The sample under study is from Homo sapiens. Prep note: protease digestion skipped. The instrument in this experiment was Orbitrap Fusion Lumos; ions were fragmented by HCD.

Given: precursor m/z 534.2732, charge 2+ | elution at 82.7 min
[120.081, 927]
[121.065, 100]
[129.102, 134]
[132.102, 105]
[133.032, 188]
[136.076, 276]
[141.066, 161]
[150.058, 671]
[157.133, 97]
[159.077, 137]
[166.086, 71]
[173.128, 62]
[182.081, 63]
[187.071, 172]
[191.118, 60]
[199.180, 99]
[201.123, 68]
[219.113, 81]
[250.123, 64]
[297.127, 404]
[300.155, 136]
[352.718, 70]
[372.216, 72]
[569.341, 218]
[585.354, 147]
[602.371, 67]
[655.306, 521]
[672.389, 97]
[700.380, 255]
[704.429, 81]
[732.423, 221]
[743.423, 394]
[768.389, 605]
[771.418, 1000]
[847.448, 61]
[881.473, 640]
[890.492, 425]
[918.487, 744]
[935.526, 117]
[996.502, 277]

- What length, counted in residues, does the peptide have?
  9 residues long.

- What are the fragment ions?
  {"y1 +M": 150.06, "y2 +F": 297.13, "y5 +RMA": 655.31, "y6 +I": 768.39, "y7 +L": 881.47, "y8 +D": 996.50, "b2 +AD": 187.07, "b3 +L": 300.16, "b5 +IR": 569.34, "b6 +M": 700.38, "b7 +A": 771.42, "b8 +F": 918.49, "a2": 159.08, "a6": 672.39, "a7": 743.42, "a8": 890.49, "int AF-CO": 191.12, "int AF": 219.11, "imm(F)": 120.08}

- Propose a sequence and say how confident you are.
  ADLIRMAFM
ID confidence: confident, 99%
Also possible: none close